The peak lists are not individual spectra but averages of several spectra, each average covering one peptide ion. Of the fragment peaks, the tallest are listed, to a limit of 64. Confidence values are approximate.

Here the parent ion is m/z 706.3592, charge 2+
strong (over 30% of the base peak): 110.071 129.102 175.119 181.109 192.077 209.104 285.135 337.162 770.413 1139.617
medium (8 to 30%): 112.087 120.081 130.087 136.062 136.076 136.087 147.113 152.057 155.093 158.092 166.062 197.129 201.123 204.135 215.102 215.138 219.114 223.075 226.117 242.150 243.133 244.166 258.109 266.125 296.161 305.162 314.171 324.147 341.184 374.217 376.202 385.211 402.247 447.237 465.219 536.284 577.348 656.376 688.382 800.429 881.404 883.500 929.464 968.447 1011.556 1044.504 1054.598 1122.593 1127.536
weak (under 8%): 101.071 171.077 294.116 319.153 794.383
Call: AHQQIGM[+15.9949]EVLNR
Match confidence: 0.90
Elemental formula: C58H98N20O19S
Intensity explained: 40%
Bonds covered: 5 of 11
Protein's organism: Escherichia coli
Order not fixed by the main ion series: A1-H2, I5-V9, L10-N11
Annotated peaks: 101.071 (Q immonium); 110.071 (H immonium); 112.087 (R-NH3 immonium); 158.092 (y1-NH3+); 175.119 (y1+); 181.109 (a2+); 209.104 (b2+); 319.153 (b3-H2O+); 337.162 (b3+); 402.247 (y3+); 465.219 (b4+); 770.413 (y7-CH4SO+); 883.500 (y8-CH4SO+); 1011.556 (y9-CH4SO+); 1139.617 (y10-CH4SO+)

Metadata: Material from Escherichia coli was analysed. Frag. method: HCD.